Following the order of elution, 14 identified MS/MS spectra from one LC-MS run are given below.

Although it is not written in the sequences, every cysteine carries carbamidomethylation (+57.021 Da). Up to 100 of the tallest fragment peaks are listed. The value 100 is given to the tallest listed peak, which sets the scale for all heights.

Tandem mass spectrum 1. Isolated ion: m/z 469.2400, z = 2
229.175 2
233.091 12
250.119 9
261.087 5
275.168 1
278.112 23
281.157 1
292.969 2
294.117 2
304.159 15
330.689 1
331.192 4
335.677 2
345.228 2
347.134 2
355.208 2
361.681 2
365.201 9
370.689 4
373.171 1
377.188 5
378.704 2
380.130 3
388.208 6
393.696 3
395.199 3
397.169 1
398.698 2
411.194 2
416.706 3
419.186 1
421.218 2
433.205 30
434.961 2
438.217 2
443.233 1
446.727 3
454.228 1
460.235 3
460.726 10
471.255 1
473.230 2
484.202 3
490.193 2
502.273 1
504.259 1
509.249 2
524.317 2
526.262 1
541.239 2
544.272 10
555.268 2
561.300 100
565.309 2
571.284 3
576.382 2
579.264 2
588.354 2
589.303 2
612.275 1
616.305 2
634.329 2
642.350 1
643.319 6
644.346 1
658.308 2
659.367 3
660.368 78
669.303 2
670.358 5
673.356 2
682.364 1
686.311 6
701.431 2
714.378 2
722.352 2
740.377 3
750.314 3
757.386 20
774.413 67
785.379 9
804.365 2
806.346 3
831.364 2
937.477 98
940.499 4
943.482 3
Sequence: YNVKEER (almost certain)
Elemental formula: C40H64N12O14; Theoretical neutral mass: 936.4665 Da; Explained intensity: 73%; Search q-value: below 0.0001; Measured neutral mass: 936.465 Da
Peaks accounted for: 561.30 = y4 | 937.48 = parent | 660.37 = y5 | 774.41 = y6 | 433.21 = y3 | 278.11 = b2 | 757.39 = y6-NH3 | 304.16 = y2 | 544.27 = y4-NH3 | 460.73 = parent-NH3 2+ | 250.12 = a2 | 377.19 = b3 | 261.09 = b2-NH3 | 460.24 = parent-H2O 2+ | 378.70 = y6-H2O 2+ | 634.33 = b5 | 616.31 = b5-H2O | 642.35 = y5-H2O | 330.69 = y5 2+ | 281.16 = y4 2+ | 471.26 = internal NVKE

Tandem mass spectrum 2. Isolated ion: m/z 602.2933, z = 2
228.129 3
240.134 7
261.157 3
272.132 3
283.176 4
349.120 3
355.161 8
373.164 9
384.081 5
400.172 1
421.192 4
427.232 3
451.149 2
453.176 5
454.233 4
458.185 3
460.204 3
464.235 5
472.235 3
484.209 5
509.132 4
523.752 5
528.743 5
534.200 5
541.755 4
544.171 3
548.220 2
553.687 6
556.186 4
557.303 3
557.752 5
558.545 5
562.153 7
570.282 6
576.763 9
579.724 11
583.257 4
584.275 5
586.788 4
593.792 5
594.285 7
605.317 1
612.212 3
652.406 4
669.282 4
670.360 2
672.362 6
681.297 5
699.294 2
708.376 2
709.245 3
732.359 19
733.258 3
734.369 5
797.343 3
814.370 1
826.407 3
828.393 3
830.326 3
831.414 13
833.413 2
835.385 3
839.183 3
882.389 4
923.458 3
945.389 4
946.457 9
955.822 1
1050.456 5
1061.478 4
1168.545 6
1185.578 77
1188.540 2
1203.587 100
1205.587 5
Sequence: EKDVENDLNK (highly likely)
Elemental formula: C49H82N14O21; Theoretical neutral mass: 1202.5779 Da; Explained intensity: 34%; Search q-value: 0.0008; Measured neutral mass: 1202.572 Da
Peaks accounted for: 1203.59 = parent | 732.36 = y6 | 831.41 = y7 | 946.46 = y8 | 355.16 = b3-H2O | 240.13 = b2-H2O | 593.79 = parent-NH3 2+ | 454.23 = b4-H2O | 472.24 = b4 | 261.16 = y2

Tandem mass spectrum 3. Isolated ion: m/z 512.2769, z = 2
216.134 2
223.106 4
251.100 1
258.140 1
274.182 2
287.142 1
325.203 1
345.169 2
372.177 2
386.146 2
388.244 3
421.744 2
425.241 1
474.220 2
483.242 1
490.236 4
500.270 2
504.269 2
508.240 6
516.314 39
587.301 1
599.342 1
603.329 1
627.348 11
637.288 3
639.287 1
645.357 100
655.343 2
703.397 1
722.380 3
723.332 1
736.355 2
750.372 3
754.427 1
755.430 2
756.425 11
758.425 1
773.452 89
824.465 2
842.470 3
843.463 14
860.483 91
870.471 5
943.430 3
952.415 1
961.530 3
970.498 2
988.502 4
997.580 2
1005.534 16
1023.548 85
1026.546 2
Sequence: YSKEELVR (almost certain)
Elemental formula: C45H74N12O15; Theoretical neutral mass: 1022.5397 Da; Explained intensity: 86%; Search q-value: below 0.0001; Measured neutral mass: 1022.539 Da
Peaks accounted for: 645.36 = y5 | 860.48 = y7 | 773.45 = y6 | 1023.55 = parent | 516.31 = y4 | 843.46 = y7-NH3 | 756.43 = y6-NH3 | 627.35 = y5-H2O | 508.24 = b4 | 223.11 = a2 | 842.47 = y7-H2O | 637.29 = b5 | 750.37 = b6 | 216.13 = internal SK | 372.18 = internal EEL | 421.74 = y7-H2O 2+ | 500.27 = internal KEEL | 474.22 = internal SKEE | 251.10 = b2

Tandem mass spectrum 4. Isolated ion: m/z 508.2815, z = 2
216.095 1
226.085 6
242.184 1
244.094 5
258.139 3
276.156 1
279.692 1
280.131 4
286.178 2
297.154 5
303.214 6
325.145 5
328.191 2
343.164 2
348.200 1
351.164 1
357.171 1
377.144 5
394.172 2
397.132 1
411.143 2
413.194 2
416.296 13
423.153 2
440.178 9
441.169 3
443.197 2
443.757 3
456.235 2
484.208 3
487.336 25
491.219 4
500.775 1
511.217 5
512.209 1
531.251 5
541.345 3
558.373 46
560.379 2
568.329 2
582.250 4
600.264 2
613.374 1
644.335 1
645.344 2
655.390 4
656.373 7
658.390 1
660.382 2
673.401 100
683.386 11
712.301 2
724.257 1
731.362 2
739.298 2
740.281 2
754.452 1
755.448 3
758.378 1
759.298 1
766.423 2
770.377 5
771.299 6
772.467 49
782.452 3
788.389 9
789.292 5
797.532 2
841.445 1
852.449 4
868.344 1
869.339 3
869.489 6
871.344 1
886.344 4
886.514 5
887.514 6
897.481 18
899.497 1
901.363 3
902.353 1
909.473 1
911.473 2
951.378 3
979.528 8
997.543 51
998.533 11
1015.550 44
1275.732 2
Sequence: ENVDAALKR (almost certain)
Elemental formula: C42H74N14O15; Theoretical neutral mass: 1014.5458 Da; Explained intensity: 60%; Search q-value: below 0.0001; Measured neutral mass: 1014.548 Da
Peaks accounted for: 673.40 = y6 | 772.47 = y7 | 558.37 = y5 | 1015.55 = parent | 487.34 = y4 | 416.30 = y3 | 440.18 = b4-H2O | 656.37 = y6-NH3 | 303.21 = y2 | 869.49 = y8-NH3 | 887.51 = y8 M+1 | 226.09 = b2-H2O | 511.22 = b5-H2O | 886.51 = y8 | 244.09 = b2 | 655.39 = y6-H2O | 582.25 = b6-H2O | 755.45 = y7-NH3 | 541.35 = y5-NH3 | 441.17 = b4-NH3 | 443.76 = y8 2+ | 600.26 = b6 | 343.16 = b3 | 754.45 = y7-H2O | 279.69 = y5 2+ | 216.10 = a2 | 841.45 = b8

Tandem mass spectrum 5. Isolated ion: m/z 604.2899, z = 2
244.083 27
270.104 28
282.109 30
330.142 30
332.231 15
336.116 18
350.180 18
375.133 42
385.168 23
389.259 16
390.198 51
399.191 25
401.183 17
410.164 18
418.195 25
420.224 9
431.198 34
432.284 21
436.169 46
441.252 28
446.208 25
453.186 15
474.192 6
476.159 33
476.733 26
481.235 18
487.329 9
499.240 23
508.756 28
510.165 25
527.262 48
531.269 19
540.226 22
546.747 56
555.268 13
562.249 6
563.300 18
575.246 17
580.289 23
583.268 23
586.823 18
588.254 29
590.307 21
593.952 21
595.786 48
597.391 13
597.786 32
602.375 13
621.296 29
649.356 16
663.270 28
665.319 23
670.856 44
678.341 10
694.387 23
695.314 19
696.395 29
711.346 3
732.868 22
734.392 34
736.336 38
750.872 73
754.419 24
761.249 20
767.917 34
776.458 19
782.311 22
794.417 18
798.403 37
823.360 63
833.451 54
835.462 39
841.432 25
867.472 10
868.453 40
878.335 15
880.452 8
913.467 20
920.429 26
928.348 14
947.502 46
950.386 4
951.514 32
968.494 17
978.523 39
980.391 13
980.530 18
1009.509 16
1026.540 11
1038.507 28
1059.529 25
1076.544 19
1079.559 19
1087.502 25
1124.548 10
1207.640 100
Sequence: MENVSCVQIK (highly likely)
Elemental formula: C49H86N14O17S2; Theoretical neutral mass: 1206.5737 Da; Explained intensity: 11%; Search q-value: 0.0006; Measured neutral mass: 1206.565 Da
Peaks accounted for: 833.45 = y7 | 595.79 = parent-NH3 2+ | 947.50 = y8 | 375.13 = b3 | 734.39 = y6 | 1059.53 = y9-NH3 | 1076.54 = y9 | 487.33 = y4

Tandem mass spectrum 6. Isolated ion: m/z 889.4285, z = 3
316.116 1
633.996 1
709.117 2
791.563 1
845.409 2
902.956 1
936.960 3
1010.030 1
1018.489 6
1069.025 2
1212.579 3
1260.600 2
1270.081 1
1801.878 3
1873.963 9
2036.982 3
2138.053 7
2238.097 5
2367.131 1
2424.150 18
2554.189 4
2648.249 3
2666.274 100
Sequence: IEGETTYAIQYHPEVYHSTDGKK (highly likely)
Elemental formula: C119H176N30O40; Theoretical neutral mass: 2665.2660 Da; Explained intensity: 80%; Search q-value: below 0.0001; Measured neutral mass: 2665.264 Da
Peaks accounted for: 2666.27 = parent | 2424.15 = y21 | 1018.49 = y17 2+ | 2238.10 = y19 | 1212.58 = y21 2+ | 936.96 = y16 2+ | 1801.88 = y15 | 1069.03 = y18 2+ | 1260.60 = y11 | 2367.13 = y20 | 316.12 = internal EGE

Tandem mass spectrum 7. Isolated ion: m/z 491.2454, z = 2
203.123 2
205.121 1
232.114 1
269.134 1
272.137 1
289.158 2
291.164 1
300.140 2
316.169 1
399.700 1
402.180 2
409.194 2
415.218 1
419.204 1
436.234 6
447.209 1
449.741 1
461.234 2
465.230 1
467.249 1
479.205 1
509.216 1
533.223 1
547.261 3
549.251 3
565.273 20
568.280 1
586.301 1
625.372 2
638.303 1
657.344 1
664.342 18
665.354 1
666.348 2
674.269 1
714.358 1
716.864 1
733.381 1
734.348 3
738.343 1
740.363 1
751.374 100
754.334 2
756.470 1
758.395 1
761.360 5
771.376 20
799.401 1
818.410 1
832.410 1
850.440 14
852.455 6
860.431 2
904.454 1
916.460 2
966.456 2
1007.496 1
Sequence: MVSVEFNR (almost certain)
Elemental formula: C42H68N12O13S; Theoretical neutral mass: 980.4750 Da; Explained intensity: 66%; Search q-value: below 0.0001; Measured neutral mass: 980.476 Da
Peaks accounted for: 751.37 = y6 | 565.27 = y4 | 664.34 = y5 | 850.44 = y7 | 436.23 = y3 | 547.26 = y4-H2O | 734.35 = y6-NH3 | 203.12 = a2 | 289.16 = y2 | 300.14 = b3-H2O | 419.20 = y3-NH3 | 415.22 = internal VSVE | 272.14 = y2-NH3

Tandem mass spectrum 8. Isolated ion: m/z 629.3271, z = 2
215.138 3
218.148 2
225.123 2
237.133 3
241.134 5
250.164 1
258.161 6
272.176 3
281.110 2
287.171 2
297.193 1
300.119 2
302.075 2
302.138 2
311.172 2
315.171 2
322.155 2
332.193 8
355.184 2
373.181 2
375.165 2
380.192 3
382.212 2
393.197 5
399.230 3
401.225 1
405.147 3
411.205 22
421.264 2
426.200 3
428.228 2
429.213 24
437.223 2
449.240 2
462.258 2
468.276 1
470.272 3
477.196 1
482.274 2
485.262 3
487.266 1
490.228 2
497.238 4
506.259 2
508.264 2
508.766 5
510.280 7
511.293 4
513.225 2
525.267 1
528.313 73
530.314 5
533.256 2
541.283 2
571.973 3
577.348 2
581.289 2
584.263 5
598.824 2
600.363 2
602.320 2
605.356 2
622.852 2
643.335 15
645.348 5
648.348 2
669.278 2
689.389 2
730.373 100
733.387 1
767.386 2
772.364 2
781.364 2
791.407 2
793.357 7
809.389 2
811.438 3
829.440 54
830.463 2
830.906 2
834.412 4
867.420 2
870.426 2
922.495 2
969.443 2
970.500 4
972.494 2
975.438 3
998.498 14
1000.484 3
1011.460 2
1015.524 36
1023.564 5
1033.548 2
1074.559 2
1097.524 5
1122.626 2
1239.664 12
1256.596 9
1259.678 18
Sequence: ELWVSDPVNAK (almost certain)
Elemental formula: C57H88N14O18; Theoretical neutral mass: 1256.6401 Da; Explained intensity: 60%; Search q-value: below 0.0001; Measured neutral mass: 1256.640 Da
Peaks accounted for: 730.37 = y7 | 528.31 = y5 | 829.44 = y8 | 1015.52 = y9 | 429.21 = b3 | 411.21 = b3-H2O | 643.34 = y6 | 998.50 = y9-NH3 | 332.19 = y3 | 811.44 = y8-H2O | 215.14 = a2 | 426.20 = internal DPVN | 300.12 = internal SDP | 218.15 = y2 | 225.12 = b2-H2O | 311.17 = internal PVN | 809.39 = b7-H2O | 508.26 = y9 2+

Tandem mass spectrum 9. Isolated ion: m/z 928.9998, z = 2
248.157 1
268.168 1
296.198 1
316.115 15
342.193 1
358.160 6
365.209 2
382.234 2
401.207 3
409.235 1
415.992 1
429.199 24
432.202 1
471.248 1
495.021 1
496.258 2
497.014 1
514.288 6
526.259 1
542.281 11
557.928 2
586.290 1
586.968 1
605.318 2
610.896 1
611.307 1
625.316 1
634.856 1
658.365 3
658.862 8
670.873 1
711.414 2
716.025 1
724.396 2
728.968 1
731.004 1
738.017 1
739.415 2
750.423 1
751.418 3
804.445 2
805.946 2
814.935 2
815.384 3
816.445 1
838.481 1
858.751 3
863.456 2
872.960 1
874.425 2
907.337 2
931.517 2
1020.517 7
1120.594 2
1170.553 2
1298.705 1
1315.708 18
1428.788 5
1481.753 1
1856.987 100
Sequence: IDEALPVVSEAKLDETK (almost certain)
Elemental formula: C81H137N19O30; Theoretical neutral mass: 1855.9779 Da; Explained intensity: 75%; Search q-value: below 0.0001; Measured neutral mass: 1855.985 Da
Peaks accounted for: 1856.99 = parent | 429.20 = b4 | 1315.71 = y12 | 316.12 = internal DEA | 542.28 = b5 | 1020.52 = y9 | 358.16 = b3 | 514.29 = a5 | 1428.79 = y13 | 658.37 = y12 2+ | 805.95 = y15-H2O 2+ | 814.94 = y15 2+ | 863.46 = y16-H2O 2+ | 605.32 = y5 | 804.45 = y7 | 248.16 = y2 | 1298.71 = y12-NH3 | 750.42 = y14 2+ | 296.20 = internal PVV

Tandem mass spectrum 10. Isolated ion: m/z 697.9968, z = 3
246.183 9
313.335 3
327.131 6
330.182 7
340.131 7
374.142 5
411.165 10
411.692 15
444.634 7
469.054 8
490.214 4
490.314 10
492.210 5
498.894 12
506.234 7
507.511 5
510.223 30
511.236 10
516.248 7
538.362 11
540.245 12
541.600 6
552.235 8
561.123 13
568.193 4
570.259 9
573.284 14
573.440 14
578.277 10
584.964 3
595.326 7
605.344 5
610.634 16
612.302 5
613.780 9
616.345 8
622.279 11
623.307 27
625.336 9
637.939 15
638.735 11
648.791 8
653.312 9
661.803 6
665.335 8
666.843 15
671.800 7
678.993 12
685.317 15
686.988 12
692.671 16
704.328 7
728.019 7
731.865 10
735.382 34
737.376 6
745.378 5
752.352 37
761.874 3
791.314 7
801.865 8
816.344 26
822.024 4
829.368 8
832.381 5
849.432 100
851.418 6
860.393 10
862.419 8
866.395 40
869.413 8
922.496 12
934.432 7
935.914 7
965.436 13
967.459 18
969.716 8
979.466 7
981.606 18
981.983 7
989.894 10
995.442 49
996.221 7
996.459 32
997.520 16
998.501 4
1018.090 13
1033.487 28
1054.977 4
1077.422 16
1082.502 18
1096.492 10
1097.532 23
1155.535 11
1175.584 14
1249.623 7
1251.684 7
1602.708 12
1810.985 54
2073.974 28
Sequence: SDHAVLENETFNMNPFVK (almost certain)
Elemental formula: C92H138N24O30S; Theoretical neutral mass: 2090.9731 Da; Explained intensity: 34%; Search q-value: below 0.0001; Measured neutral mass: 2090.969 Da
Peaks accounted for: 849.43 = y7 | 995.44 = b9 | 866.40 = b8 | 752.35 = b7 | 735.38 = y6 | 510.22 = b5 | 623.31 = b6 | 1097.53 = y9 | 540.25 = b10-NH3 2+ | 1602.71 = b14 | 622.28 = b11 2+ | 1096.49 = b10 | 411.17 = b4 | 613.78 = b11-NH3 2+ | 246.18 = y2 | 340.13 = b3 | 979.47 = y8-NH3 | 661.80 = y11-H2O 2+ | 492.21 = internal NETF | 490.21 = internal MNPF

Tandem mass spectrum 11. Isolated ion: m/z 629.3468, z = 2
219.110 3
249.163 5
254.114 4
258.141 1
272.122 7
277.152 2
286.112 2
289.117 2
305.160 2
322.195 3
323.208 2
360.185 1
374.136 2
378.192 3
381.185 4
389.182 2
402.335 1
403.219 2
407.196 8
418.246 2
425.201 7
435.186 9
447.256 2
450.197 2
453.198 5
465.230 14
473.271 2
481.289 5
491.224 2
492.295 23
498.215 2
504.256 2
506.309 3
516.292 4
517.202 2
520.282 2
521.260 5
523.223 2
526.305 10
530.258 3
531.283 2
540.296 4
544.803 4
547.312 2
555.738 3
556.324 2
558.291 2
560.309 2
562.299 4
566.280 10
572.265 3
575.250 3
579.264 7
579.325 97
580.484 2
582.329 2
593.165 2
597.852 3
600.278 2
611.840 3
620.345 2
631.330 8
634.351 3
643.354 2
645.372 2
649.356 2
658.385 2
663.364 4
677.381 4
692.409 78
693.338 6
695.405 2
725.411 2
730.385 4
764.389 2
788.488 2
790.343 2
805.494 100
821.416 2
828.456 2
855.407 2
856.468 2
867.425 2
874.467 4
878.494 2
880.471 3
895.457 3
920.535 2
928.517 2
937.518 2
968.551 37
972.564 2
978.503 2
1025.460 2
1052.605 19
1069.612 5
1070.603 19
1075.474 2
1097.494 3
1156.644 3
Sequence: TSTYLISGIFR (almost certain)
Elemental formula: C58H92N14O17; Theoretical neutral mass: 1256.6765 Da; Explained intensity: 60%; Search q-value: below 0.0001; Measured neutral mass: 1256.679 Da
Peaks accounted for: 805.49 = y7 | 579.33 = y5 | 692.41 = y6 | 968.55 = y8 | 492.30 = y4 | 526.31 = y9-H2O 2+ | 566.28 = b5 | 435.19 = b4-H2O | 272.12 = b3-H2O | 425.20 = a4 | 1069.61 = y9 | 453.20 = b4 | 562.30 = y5-NH3 | 1156.64 = y10 | 305.16 = y2-NH3 | 620.35 = parent-H2O 2+ | 418.25 = y3-NH3

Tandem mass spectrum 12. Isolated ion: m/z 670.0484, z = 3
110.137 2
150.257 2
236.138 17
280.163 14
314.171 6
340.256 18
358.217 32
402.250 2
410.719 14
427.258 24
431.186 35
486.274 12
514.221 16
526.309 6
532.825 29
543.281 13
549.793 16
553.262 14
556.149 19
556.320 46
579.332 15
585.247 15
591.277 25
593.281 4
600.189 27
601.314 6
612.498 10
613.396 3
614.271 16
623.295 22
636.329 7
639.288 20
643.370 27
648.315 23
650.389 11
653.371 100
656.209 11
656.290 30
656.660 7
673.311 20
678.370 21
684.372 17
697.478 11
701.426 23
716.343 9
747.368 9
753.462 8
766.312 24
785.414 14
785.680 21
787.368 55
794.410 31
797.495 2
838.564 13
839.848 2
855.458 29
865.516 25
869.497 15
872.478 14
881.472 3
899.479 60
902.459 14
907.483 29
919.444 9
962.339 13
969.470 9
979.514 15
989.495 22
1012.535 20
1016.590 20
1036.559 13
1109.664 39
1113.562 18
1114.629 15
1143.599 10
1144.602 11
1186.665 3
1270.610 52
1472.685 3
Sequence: LILEASSANPFLVPPGNIR (highly likely)
Elemental formula: C92H150N24O26; Theoretical neutral mass: 2007.1153 Da; Explained intensity: 23%; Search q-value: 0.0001; Measured neutral mass: 2007.123 Da
Peaks accounted for: 653.37 = y6 | 899.48 = b9 | 556.32 = y5 | 1109.66 = y10 | 865.52 = y8 | 340.26 = b3 | 979.51 = b10-NH3 | 1144.60 = b11 M+1 | 1143.60 = b11 | 314.17 = internal LEA | 881.47 = b9-H2O | 402.25 = y3

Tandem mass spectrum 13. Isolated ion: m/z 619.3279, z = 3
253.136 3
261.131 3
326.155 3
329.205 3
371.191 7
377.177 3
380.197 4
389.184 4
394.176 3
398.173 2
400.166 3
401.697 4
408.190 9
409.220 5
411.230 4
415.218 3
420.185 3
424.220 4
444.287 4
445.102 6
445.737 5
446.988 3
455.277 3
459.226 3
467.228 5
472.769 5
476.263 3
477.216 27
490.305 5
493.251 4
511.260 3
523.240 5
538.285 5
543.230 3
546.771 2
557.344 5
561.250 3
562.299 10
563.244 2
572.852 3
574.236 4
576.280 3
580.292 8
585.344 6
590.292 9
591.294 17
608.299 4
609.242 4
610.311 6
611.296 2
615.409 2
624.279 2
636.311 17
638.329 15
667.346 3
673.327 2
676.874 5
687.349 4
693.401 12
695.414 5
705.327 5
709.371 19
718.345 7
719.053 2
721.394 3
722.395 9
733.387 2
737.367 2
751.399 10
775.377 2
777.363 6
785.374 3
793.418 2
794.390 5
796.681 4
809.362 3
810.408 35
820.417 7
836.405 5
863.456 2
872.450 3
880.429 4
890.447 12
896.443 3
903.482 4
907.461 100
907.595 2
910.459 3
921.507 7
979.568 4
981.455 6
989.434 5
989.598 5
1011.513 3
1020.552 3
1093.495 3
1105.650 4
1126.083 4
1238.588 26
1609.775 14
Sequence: EVPYFSILPTATQYAR (highly likely)
Elemental formula: C87H130N20O25; Theoretical neutral mass: 1854.9516 Da; Explained intensity: 36%; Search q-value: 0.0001; Measured neutral mass: 1854.962 Da
Peaks accounted for: 907.46 = y8 | 810.41 = y7 | 709.37 = y6 | 636.31 = b5 | 638.33 = y5 | 890.45 = y8-NH3 | 408.19 = internal PYF | 371.19 = internal PTAT | 836.41 = b7 | 705.33 = b6-H2O | 409.22 = y3 | 511.26 = internal YFSI | 1020.55 = y9 | 721.39 = internal PYFSIL | 398.17 = internal YFS

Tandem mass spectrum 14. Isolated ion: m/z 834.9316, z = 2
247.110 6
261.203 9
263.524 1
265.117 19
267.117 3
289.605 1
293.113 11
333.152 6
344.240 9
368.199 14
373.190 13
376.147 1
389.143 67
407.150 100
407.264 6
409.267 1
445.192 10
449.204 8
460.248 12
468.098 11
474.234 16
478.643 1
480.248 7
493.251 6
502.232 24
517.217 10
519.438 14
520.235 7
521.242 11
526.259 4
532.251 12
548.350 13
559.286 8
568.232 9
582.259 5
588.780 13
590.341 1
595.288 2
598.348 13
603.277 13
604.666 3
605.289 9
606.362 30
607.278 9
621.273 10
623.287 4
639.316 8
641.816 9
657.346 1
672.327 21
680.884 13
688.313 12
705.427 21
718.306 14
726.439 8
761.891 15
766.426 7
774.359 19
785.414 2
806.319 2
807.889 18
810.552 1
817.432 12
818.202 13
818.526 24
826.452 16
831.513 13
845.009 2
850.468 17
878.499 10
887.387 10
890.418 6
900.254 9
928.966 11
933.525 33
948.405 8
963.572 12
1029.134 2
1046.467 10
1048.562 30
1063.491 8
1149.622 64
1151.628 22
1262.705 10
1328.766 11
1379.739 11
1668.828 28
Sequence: EYNITDDLVQAFLK (almost certain)
Elemental formula: C76H117N17O25; Theoretical neutral mass: 1667.8407 Da; Explained intensity: 46%; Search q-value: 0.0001; Measured neutral mass: 1667.849 Da
Peaks accounted for: 407.15 = b3 | 389.14 = b3-H2O | 1149.62 = y10 | 933.53 = y8 | 1048.56 = y9 | 606.36 = y5 | 818.53 = y7 | 502.23 = b4-H2O | 705.43 = y6 | 265.12 = a2 | 761.89 = y13-NH3 2+ | 718.31 = b6-H2O | 603.28 = b5-H2O | 293.11 = b2 | 1046.47 = b9-NH3 | 1262.71 = y11 | 445.19 = internal ITDD | 1063.49 = b9 | 520.24 = b4 | 407.26 = y3

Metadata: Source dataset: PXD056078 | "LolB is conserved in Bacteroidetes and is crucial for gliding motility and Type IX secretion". The analysed material came from Flavobacterium johnsoniae. The digestion used trypsin. The spectra were recorded on timsTOF Pro.